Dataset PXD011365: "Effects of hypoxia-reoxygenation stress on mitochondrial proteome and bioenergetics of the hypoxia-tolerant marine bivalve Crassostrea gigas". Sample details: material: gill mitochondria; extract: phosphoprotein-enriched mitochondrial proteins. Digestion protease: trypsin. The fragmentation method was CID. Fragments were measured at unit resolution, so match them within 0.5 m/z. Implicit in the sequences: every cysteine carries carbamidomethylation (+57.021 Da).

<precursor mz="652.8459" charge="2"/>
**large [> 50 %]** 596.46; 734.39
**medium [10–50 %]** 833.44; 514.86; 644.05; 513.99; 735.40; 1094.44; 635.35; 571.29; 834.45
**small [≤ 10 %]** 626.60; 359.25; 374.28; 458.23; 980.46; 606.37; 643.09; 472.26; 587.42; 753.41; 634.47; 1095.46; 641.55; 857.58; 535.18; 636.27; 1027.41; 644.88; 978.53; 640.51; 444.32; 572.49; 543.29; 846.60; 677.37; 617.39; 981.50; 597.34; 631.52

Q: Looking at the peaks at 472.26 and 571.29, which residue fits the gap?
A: The gap is 99.03, which matches valine (V), residue mass 99.07.

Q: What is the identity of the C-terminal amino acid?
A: It is lysine (K).

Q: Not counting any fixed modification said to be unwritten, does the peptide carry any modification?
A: No modifications to list.

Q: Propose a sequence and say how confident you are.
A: {"IPNFVGAATASEK": "firm"}

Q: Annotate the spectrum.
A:
444.32: a4
472.26: b4
535.18: y5
543.29: a5
571.29: b5
596.46: y12^2
606.37: y6
644.05: prec-H2O^2
677.37: y7
734.39: y8
735.40: y8 iso1
753.41: b8-NH3
833.44: y9
834.45: y9 iso1
980.46: y10
981.50: y10 iso1
1094.44: y11
1095.46: y11 iso1

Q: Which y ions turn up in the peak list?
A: y5, y6, y7, y8, y9, y10, y11 and y12.

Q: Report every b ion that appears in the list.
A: b4 and b5.

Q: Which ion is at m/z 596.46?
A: The annotation at m/z 596.46 is y12^2, which stands for the last 12 residues (PNFVGAATASEK), charge 2+.